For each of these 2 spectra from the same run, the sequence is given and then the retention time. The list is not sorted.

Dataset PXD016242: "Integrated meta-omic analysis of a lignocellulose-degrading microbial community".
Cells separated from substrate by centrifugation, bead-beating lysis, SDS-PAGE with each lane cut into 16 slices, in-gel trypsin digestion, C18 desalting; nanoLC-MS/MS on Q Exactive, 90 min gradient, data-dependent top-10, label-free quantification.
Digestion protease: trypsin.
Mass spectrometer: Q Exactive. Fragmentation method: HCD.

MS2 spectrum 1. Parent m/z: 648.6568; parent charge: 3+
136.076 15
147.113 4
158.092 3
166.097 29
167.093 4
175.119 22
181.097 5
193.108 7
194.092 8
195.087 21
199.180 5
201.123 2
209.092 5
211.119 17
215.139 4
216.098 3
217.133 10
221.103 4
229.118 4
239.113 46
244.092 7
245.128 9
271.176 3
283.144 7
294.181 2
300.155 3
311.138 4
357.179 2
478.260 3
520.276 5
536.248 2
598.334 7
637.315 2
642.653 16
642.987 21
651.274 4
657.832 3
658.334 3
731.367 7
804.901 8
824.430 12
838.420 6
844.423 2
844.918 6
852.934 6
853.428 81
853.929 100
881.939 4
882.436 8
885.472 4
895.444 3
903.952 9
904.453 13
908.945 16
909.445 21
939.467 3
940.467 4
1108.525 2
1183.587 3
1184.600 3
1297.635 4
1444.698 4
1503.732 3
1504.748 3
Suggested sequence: HTPFFNGYRPQ[Deamidated]FYIR [95%]
What each peak is: y13(2+) isotope at 853.929, y13(2+) at 853.428, b2 at 239.113, y1 at 175.119, parent-NH3(3+) at 642.987, a2 at 211.119, parent-H2O(3+) at 642.653, imm. Y at 136.076, y14(2+) isotope at 904.453, y6 at 824.430, int. PF-CO at 217.133, int. PF at 245.128, y14(2+) at 903.952, y12(2+) at 804.901, y4 at 598.334, int. FY-CO at 283.144, y11(2+) at 731.367, y13-NH3(2+) at 844.918, y11-NH3 at 1444.698, int. FY at 311.138, y10-NH3 at 1297.635, b2-H2O at 221.103, y9-NH3 isotope at 1184.600, y14-NH3(2+) at 895.444, y2-NH3 at 271.176, y10(2+) isotope at 658.334, y9-NH3 at 1183.587, y10(2+) at 657.832, y1-NH3 at 158.092
Eluted at 24.8 min

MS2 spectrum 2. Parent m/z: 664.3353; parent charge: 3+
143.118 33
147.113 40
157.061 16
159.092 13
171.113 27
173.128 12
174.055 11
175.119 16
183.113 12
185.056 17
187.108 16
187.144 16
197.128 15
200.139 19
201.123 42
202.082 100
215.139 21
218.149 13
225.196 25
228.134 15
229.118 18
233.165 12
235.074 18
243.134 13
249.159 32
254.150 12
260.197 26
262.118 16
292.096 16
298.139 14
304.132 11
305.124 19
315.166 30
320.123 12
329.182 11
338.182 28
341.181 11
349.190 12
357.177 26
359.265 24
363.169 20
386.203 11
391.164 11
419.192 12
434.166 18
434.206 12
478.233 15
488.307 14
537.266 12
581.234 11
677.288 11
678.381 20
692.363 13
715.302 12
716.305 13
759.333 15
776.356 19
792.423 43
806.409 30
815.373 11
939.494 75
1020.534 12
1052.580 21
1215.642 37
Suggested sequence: SNLASM[Oxidation]GVYIFNW[Trp->Kynurenin]EVLK [90%]
What each peak is: b2 at 202.082, y7 at 939.494, y6 at 792.423, int. EV-CO at 201.123, y1 at 147.113, y9 at 1215.642, b3 at 315.166, y2 at 260.197, y3 at 359.265, y8 at 1052.580, y5 at 678.381, b8 at 776.356, int. NW[Trp->Kynurenin] at 305.124, int. NL-CO at 200.139, int. EV at 229.118, int. SM[Oxidation] at 235.074, int. NW[Trp->Kynurenin]E at 434.166, b2-NH3 at 185.056, int. FN at 262.118, int. SM[Oxidation]G at 292.096, b8-NH3 at 759.333, int. NL at 228.134, y4 at 488.307, b3-NH3 at 298.139, imm. W at 159.092, int. W[Trp->Kynurenin]EV at 419.192, int. W[Trp->Kynurenin]E at 320.123, b7 at 677.288, int. M[Oxidation]GV at 304.132, int. FNW[Trp->Kynurenin]E at 581.234, int. SM[Oxidation]GV at 391.164, b4 at 386.203
Eluted at 49.3 min